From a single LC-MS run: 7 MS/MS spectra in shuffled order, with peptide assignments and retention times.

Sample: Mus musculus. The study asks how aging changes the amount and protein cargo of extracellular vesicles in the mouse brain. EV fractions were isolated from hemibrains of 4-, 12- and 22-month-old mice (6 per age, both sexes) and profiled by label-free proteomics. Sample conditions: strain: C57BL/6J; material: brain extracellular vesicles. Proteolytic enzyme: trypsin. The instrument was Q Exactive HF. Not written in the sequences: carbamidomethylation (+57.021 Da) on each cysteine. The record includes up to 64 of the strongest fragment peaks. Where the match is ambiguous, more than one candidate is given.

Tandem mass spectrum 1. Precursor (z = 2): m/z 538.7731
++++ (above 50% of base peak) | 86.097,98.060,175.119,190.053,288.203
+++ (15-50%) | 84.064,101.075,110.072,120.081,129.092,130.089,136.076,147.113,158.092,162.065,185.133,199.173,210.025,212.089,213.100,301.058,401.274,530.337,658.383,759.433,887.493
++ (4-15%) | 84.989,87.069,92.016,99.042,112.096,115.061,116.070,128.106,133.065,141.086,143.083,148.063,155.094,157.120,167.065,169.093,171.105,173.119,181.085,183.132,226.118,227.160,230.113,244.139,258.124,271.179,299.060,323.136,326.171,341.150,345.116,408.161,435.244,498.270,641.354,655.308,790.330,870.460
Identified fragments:
175.119,y1
288.203,y2
658.383,y5
759.433,y6
887.493,y7
190.053,b1
158.092,y1-NH3
271.179,y2-NH3
870.460,y7-NH3
435.244,y7-H2O^2
86.097,imm. L/I
Top candidate: [Acetyl]-M[Oxidation]QTQEILR, secure, 99%
RT: 25.4 min

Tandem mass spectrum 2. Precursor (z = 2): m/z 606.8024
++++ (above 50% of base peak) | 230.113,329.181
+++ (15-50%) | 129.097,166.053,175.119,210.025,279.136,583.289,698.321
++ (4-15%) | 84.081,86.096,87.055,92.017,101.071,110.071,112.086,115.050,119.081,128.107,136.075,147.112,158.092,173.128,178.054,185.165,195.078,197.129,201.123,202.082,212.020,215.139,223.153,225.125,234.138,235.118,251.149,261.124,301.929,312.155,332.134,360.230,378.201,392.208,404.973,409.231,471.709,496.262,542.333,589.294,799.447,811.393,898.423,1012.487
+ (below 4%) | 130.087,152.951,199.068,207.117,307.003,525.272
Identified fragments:
175.119,y1
409.231,y3
496.262,y4
583.289,y5
698.321,y6
811.393,y7
898.423,y8
1012.487,y9
201.123,b2
158.092,y1-NH3
392.208,y3-NH3
173.128,a2
86.096,imm. L/I
87.055,imm. N
110.071,imm. H
112.086,imm. R-NH3
Top candidate: VTNSLDSSPHR, secure, 99%
RT: 15.2 min

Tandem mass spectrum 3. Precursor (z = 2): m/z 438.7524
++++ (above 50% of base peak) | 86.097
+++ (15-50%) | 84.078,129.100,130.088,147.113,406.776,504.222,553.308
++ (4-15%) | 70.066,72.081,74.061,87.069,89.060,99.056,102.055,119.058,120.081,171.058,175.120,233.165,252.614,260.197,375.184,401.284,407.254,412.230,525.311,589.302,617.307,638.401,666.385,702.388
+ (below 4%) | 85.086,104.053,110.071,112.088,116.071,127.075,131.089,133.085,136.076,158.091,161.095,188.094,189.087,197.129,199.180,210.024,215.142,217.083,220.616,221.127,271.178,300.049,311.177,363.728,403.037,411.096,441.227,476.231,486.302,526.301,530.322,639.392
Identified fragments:
147.113,y1
260.197,y2
375.184,b3
504.222,b4
252.614,b4^2
617.307,b5
130.088,y1-NH3
702.388,y6-H2O
553.308,b5-CH4SO
476.231,a4
86.097,imm. L/I
102.055,imm. E
104.053,imm. M
112.088,imm. R-NH3
Top candidate: RAM[Oxidation]ELLK, probable, 95%
RT: 29.4 min

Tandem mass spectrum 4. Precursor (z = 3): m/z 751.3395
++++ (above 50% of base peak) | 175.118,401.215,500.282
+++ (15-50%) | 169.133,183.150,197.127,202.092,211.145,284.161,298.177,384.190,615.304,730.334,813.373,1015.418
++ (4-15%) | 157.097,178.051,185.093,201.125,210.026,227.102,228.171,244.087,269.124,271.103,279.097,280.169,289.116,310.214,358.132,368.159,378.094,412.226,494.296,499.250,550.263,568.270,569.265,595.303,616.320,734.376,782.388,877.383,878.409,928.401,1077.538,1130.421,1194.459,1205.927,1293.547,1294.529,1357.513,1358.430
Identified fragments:
175.118,y1
401.215,y3
500.282,y4
615.304,y5
730.334,y6
877.383,y7
1194.459,y10
1357.513,y11
289.116,b4
499.250,b6
384.190,y3-NH3
813.373,y7-CH4SO
928.401,y8-CH4SO
271.103,b4-H2O
368.159,b5-H2O
568.270,b7-H2O
157.097,internal SP-CO
169.133,internal PV-CO
183.150,internal PL-CO
185.093,internal SP
197.127,internal PV
201.125,internal LS
211.145,internal PL
227.102,internal PE
279.097,internal YD
284.161,internal SPV
298.177,internal SPL
310.214,internal PVI
378.094,internal DM[Oxidation]D
494.296,internal PLSPV
Top candidate: SGGSPLSPVIYDSDM[Oxidation]DDVPER, secure, 99%
RT: 28.4 min

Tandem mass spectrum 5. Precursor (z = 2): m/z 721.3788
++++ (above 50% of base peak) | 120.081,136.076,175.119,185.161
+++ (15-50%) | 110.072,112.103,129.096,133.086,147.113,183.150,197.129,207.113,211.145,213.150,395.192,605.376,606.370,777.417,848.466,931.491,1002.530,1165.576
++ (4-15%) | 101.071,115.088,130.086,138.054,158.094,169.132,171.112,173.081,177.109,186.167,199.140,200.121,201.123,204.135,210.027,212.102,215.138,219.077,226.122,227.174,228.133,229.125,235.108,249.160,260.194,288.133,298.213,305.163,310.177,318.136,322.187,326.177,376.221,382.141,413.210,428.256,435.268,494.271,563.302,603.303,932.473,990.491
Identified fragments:
175.119,y1
322.187,y2
435.268,y3
605.376,y5
777.417,y7
848.466,y8
376.221,b3
158.094,y1-NH3
305.163,y2-NH3
1002.530,y10-CH4SO
382.141,internal YAM[Oxidation]
120.081,imm. F
136.076,imm. Y
Top candidate: VIYAM[Oxidation]AGDGLLFR, secure, 99%
RT: 32.3 min

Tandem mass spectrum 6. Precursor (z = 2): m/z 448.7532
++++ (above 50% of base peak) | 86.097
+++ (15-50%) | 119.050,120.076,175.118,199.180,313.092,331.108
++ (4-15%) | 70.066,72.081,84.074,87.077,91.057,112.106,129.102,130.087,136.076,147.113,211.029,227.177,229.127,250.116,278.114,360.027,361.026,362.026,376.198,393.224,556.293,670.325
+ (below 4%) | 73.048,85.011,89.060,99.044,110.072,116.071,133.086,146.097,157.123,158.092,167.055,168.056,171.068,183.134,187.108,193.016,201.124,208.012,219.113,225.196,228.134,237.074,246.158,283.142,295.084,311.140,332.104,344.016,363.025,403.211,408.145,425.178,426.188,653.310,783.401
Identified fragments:
175.118,y1
246.158,y2
393.224,y3
556.293,y4
670.325,y5
783.401,y6
227.177,b2
158.092,y1-NH3
229.127,y2-NH3
376.198,y3-NH3
653.310,y5-NH3
199.180,a2
219.113,internal FA
228.134,internal LN
250.116,internal NY-CO
278.114,internal NY
283.142,internal YF-CO
311.140,internal YF
425.178,internal NYF
86.097,imm. L/I
136.076,imm. Y
Top candidate: LLNYFAR, secure, 99%
RT: 28.6 min

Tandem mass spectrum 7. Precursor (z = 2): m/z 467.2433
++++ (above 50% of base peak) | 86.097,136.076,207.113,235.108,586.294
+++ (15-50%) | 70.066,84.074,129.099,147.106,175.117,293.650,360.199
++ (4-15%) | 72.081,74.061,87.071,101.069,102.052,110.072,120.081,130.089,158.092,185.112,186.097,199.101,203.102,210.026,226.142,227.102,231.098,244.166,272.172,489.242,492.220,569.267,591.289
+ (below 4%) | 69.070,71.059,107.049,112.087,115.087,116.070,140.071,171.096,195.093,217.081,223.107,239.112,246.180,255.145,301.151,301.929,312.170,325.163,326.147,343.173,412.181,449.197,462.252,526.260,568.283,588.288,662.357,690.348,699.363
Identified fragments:
175.117,y1
360.199,y3
489.242,y4
586.294,y5
293.650,y5^2
235.108,b2
158.092,y1-NH3
343.173,y3-NH3
568.283,y5-H2O
569.267,y5-NH3
207.113,a2
227.102,internal PE
412.181,internal PEGQ
70.066,imm. P
86.097,imm. L/I
112.087,imm. R-NH3
136.076,imm. Y
Top candidate: AYIPEGQR, secure, 98%
RT: 25.1 min